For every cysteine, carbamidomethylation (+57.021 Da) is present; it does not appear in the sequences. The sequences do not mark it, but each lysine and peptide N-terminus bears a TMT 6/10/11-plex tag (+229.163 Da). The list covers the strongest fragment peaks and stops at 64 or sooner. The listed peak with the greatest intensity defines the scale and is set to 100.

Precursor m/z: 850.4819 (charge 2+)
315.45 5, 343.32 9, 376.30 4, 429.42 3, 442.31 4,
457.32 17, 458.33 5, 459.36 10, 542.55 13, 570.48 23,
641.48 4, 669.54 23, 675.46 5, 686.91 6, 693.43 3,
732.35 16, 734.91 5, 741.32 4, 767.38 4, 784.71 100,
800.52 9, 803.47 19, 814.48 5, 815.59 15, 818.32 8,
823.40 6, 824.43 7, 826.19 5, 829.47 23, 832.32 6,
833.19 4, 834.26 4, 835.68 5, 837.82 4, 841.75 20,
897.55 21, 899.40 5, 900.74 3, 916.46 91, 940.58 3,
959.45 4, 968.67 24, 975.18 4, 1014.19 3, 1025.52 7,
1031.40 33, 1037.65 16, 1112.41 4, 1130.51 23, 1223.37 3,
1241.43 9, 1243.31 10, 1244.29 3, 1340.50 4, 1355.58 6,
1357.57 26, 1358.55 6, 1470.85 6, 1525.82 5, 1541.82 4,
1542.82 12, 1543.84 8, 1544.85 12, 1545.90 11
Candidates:
- LNLVDLAGSENIGR (very strong, 99%)
Modifications: only the fixed ones
Calculated monoisotopic mass: 1698.9467 Da
Precursor error: +1.5 ppm
Explained intensity: 69%
Bond coverage: 11 of 13
Taxon: Homo sapiens
Neutral mass: 1698.949 Da
Peak annotations: a1 (315.45); b1 (343.32); a2 (429.42); y4-NH3 (442.31); b2 (457.32); b2 iso1 (458.33); y4 (459.36); a3 (542.55); b3 (570.48); a4 (641.48); b4 (669.54); y6 (675.46); y7 (732.35); b5-NH3 (767.38); b5 (784.71); y8 (803.47); prec-H2O 2+ (841.75); b6 (897.55); y9-NH3 (899.40); y9 (916.46); a7 (940.58); b7 (968.67); b8 (1025.52); y10 (1031.40); y11 (1130.51); b11 (1355.58); y13 (1357.57); y13 iso1 (1358.55); b13 (1525.82)

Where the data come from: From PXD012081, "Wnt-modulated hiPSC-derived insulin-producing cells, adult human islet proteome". Sample from Homo sapiens. Experimental condition: run type: fraction series; material: hiPSC-derived pancreatic endocrine cells and adult pancreatic islets (mixed in TMT pool); extract: basic pH reversed-phase peptide fraction. The peptides come from proteins digested with trypsin. The mass spectrometer used was Orbitrap Fusion, with CID as the fragmentation method. Fragment m/z values are accurate only to about 0.5.